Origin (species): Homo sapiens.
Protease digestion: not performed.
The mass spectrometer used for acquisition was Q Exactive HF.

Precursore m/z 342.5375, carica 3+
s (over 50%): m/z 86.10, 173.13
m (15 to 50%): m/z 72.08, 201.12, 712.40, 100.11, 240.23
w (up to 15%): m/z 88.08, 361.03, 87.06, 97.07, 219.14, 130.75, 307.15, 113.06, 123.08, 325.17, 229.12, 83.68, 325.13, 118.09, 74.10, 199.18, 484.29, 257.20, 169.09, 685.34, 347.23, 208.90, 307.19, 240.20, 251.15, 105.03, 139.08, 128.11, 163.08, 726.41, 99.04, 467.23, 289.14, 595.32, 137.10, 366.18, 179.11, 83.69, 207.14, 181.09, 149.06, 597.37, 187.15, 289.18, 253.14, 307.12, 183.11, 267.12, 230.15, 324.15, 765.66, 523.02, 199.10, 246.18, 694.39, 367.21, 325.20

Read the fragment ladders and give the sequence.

Precursor record: m/z 342.5375 | charge 3+ | neutral mass 1024.591 Da.

Here is the y series, read from the C-terminus and starting from water plus a proton (19.018):
y1 118.09: +99.07 = V
y2 246.18: +128.09 = K
y3 347.23: +101.05 = T
y4 484.29: +137.06 = H
y5 597.37: +113.08 = L/I
y6 712.40: +115.03 = D
Spacing between the final y ion and MH+: 313.20 = a gap, not read here

These singly charged ions give only part of the sequence: [313.20 Da]DLHTKV. Any L could be I.

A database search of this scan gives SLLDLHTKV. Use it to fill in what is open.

SLL weighs 313.200, for the gap of 313.20.
Calculated mass 1024.592 Da; observed 1024.591 Da.

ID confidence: high
Interpreted peaks: [(72.08, "imm. V"), (86.10, "imm. L/I"), (118.09, "y1"), (173.13, "a2"), (183.11, "b2-H2O"), (201.12, "b2"), (229.12, "int(LD)"), (230.15, "int(TK)"), (246.18, "y2"), (251.15, "int(LH)"), (347.23, "y3"), (366.18, "int(DLH)"), (367.21, "int(HTK)"), (467.23, "int(DLHT)"), (484.29, "y4"), (597.37, "y5"), (694.39, "y6-H2O"), (712.40, "y6")]